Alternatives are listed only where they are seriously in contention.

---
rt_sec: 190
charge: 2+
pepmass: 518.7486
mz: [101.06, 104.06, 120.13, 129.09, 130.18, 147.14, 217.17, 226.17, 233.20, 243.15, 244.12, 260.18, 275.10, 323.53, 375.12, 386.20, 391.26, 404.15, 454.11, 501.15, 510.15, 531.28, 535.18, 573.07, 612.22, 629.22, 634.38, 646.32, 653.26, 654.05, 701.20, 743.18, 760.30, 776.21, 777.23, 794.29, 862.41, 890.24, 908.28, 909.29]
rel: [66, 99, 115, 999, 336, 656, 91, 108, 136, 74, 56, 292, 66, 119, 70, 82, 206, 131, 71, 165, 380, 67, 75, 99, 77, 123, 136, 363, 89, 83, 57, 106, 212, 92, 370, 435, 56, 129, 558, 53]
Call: KNC[Carbamidomethyl]QDMIK
Confidence: 0.99
Formula: C41H73N13O14S2
Theoretical neutral mass: 1035.4841 Da
Mass error: -1.4 ppm
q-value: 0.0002
Precursor neutral mass: 1035.483 Da
Stretches of unproven order: none
Peak identities:
  147.14 y1
  260.18 y2
  391.26 y3
  634.38 y5
  794.29 y6
  908.28 y7
  531.28 b4
  646.32 b5
  777.23 b6
  129.09 y1-H2O
  226.17 b2-NH3
  386.20 b3-NH3
  629.22 b5-NH3
  760.30 b6-NH3
  101.06 a1
  375.12 a3
  862.41 a7
  510.15 precursor-H2O(2+)
  104.06 M immonium
  909.29 y7 M+1

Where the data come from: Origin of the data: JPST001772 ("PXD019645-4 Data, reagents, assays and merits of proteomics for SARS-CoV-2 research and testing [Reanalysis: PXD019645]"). Cell lysates digested, fractionated, analysed by LC-MS/MS on an Orbitrap Fusion Lumos. The proteins were cleaved with trypsin. The instrument was Orbitrap Fusion Lumos. Expect fragment mass errors of up to 0.5 m/z.